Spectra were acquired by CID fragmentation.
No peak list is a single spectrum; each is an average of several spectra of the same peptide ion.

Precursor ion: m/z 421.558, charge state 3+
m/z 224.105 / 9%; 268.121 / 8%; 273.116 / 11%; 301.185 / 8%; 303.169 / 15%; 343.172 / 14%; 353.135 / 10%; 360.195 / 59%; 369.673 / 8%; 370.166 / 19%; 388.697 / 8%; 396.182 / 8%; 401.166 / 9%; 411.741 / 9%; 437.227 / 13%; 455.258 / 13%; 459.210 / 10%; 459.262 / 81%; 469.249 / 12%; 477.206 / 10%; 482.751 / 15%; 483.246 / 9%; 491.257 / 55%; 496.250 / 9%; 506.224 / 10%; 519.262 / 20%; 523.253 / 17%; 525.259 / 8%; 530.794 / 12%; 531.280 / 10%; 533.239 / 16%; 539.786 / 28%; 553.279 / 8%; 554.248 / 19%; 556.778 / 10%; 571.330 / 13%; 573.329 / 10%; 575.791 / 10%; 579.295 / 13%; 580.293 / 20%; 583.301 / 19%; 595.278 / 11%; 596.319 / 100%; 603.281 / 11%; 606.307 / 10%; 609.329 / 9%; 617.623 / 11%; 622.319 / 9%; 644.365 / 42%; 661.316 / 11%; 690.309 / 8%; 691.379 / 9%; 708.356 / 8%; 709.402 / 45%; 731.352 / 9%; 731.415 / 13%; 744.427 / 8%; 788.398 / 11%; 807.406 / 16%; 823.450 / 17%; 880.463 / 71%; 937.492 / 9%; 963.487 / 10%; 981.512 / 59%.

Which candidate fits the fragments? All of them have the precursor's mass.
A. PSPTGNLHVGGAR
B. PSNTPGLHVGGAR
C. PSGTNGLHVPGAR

Answer: A
Looking at matched b and y ions, we get 11 for A, 9 for B and 4 for C.

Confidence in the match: very high, 99%
Peak annotations: y4 (360.195); y5 (459.262); y6 (596.319); y7 (709.402); y8 (823.450); y9 (880.463); y10 (981.512); y10(2+) (491.257); y11(2+) (539.786); y12(2+) (583.301); b6 (554.248); y4-NH3 (343.172); y6-NH3 (579.295); y10-NH3(2+) (482.751); int(TGN) (273.116); int(PTGN) (370.166); int(PTGNL) (483.246)